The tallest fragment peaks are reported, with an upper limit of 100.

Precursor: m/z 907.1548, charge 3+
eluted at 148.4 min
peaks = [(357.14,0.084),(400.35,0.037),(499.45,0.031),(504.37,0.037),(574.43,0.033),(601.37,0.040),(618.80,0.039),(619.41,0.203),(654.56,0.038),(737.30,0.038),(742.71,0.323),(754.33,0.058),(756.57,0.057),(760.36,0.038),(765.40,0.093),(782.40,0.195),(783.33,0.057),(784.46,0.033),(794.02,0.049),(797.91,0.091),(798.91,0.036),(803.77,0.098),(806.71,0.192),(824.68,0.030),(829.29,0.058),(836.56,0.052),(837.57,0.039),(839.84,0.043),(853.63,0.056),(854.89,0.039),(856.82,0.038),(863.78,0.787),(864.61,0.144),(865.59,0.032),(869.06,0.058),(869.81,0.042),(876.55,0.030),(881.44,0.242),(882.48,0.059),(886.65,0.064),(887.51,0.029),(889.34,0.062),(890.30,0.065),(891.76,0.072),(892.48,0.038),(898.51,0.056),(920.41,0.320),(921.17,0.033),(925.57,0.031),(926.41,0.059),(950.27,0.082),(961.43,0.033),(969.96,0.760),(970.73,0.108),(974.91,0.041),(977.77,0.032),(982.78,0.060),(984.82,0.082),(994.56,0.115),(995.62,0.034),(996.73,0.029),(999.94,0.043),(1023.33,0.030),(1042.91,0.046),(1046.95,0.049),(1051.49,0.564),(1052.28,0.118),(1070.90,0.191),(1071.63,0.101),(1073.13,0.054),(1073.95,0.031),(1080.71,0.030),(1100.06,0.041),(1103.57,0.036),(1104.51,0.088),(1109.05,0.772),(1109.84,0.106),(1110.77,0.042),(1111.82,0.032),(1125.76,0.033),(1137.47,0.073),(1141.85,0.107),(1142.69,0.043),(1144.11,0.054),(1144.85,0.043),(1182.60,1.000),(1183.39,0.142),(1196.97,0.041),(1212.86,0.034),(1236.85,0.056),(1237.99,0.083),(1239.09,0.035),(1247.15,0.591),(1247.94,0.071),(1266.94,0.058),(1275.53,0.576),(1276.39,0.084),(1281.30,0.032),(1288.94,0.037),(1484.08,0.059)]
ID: (+57.02)-IGEFDYVLNQPLYQLIEQVKPR
Confidence in the match: 0.85
Could also be: none in contention
Modifications: carbamidomethylation on the N-terminus; Molecular formula: C126H195N31O36; Theoretical neutral mass: 2718.4381 Da; From protein: Lipid II:glycine glycyltransferase (fmhB, A0A0H3KEE5); Species: Staphylococcus aureus; Precursor neutral mass: 2718.443 Da; Order not shown by the fragments: P11-I16, E17-Q18, K20-R22
Annotated peaks: b3 (357.14); y3 (400.35); y4 (499.45); b4 (504.37); b5 (619.41); y12 2+ (742.71); y6 (756.57); b6 (782.40); b6 M+1 (783.33); y13-H2O 2+ or y13-NH3 2+ (797.91); y13 2+ (806.71); y14 2+ (863.78); b7 (881.44); b7 M+1 (882.48); y15 2+ (920.41); y16 2+ (969.96); b8 (994.56); b8 M+1 (995.62); y17 2+ (1051.49); y18 2+ (1109.05); y19 2+ (1182.60); y20-H2O 2+ (1237.99); y20 2+ (1247.15); y21 2+ (1275.53)

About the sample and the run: Species of origin: Staphylococcus aureus subsp. aureus str. Newman. The sample: strain: Newman; material: cells; medium: chemically defined medium without methionine; treatment: methionine addition after methionine deprivation; dose: 10 mM methionine; time: 240 min after methionine addition; method: Orbitrap Elite, label-free. Enzyme used for proteolysis: trypsin. How were the ions fragmented? By CID. Fragments were measured at unit resolution, so match them within 0.5 m/z.